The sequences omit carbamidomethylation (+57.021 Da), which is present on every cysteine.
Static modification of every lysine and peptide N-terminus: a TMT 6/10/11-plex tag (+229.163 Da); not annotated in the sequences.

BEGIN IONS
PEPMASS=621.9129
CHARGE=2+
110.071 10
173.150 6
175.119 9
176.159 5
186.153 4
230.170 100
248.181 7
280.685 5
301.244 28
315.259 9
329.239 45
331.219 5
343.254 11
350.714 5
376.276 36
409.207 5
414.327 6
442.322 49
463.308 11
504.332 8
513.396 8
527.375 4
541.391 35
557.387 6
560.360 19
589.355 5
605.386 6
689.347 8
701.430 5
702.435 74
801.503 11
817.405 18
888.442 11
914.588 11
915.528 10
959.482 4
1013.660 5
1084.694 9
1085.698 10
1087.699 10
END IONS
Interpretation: VLVPTQK
ID confidence: almost certain, 99%
Modifications: only the fixed ones
Molecular formula: C52[13C]8H105N11[15N]2O14
Precursor error: -0.0 ppm
Share of listed intensity explained: 66%
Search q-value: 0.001
Protein: Protein LTV1 homolog (Ltv1, Q68FR7)
Protein's organism: Rattus norvegicus
Order taken from the database: none
Identified fragments: 230.170 (tag ion), 301.244 (a1), 329.239 (b1), 376.276 (y1), 414.327 (a2), 442.322 (b2), 504.332 (y2), 513.396 (a3), 541.391 (b3), 605.386 (y3), 702.435 (y4), 801.503 (y5), 914.588 (y6)

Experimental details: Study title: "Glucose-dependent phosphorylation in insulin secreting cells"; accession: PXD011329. Material from Rattus norvegicus was analysed. Sample conditions: strain: INS-1E; material: cell lysate; medium: Krebs-Ringer bicarbonate HEPES buffer; multiplexed conditions: high glucose 16.7 mM and low glucose 2.5 mM at 5, 30 and 60 min. Digestion was done with trypsin. For these measurements the instrument was LTQ Orbitrap Elite.